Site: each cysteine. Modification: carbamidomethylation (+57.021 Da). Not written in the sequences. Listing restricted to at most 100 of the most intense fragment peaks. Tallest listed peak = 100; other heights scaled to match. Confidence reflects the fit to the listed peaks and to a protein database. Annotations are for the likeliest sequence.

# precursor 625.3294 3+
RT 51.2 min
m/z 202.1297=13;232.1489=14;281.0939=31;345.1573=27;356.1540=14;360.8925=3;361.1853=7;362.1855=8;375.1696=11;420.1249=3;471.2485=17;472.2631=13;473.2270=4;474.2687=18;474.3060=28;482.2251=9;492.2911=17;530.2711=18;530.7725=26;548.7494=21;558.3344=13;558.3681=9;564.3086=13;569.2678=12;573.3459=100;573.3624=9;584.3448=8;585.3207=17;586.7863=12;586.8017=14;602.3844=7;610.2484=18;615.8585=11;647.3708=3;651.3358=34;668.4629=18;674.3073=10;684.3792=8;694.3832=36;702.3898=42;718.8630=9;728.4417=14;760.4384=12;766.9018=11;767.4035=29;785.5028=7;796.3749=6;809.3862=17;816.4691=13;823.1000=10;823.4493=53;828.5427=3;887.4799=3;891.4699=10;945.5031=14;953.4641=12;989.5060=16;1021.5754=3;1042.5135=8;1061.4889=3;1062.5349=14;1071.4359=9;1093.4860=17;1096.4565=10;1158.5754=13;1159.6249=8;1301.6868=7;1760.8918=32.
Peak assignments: [(361.1853, "y3"), (471.2485, "internal EVLE"), (474.2687, "y4"), (530.2711, "b10^2"), (573.3459, "y5"), (586.8017, "b11^2"), (651.3358, "b12^2"), (684.3792, "y6-H2O"), (702.3898, "y6"), (766.9018, "y14^2"), (823.4493, "y15^2"), (1042.5135, "b10-NH3"), (1760.8918, "y16")]
Sequence: LDLMDKGTNALEVLEGR
Probability: 90%
PTMs: none; Molecular formula: C79H136N22O28S; Theoretical neutral mass: 1872.9615 Da; Mass error: +2.6 ppm; Matched intensity: 34%; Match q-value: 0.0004; Neutral mass: 1872.966 Da; Residues whose order the peaks leave open: M4-A10, E15-R17

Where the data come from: The biological source of the sample is Arabidopsis thaliana. Recorded for this sample: material: seedlings; time: 10 days; extract: anti-GFP immunoprecipitation. Digestion protease: trypsin. Spectra from timsTOF Pro, fragmentation method CID.